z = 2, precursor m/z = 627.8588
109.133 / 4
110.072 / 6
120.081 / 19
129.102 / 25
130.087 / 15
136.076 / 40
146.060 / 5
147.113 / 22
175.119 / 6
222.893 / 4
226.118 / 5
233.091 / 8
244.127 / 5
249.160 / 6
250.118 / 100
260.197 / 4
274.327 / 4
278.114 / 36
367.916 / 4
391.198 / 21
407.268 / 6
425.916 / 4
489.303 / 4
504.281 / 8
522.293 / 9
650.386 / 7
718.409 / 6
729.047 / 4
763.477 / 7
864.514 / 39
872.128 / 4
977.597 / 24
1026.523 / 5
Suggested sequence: NYITIKDFLK [99%]
Modified residues: none
Formula: C60H95N13O16
Theoretical neutral mass: 1253.7020 Da
Mass error: +0.9 ppm
Matched intensity: 84%
Bond coverage: 8 of 9
Protein: Probable cysteine--tRNA ligase, mitochondrial (CARS2, Q9HA77)
Location: 324-333
Protein's organism: Homo sapiens
Measured neutral mass: 1253.703 Da
Identified fragments:
m/z 120.081: immonium F
m/z 129.102: y1-H2O
m/z 130.087: y1-NH3
m/z 136.076: immonium Y
m/z 147.113: y1
m/z 244.127: int. KD
m/z 250.118: a2
m/z 260.197: y2
m/z 278.114: b2
m/z 391.198: b3
m/z 407.268: y3
m/z 489.303: y8^2
m/z 504.281: y4-H2O
m/z 522.293: y4
m/z 650.386: y5
m/z 763.477: y6
m/z 864.514: y7
m/z 977.597: y8

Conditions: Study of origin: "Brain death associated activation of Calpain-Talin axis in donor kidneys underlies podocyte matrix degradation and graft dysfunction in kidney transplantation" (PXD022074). Sampled organism(s): Homo sapiens. Conditions of this sample: run type: fraction series; material: kidney cortex biopsy, pooled; fraction: gel slice 13. Cleavage enzyme: trypsin. Measured on Q Exactive HF.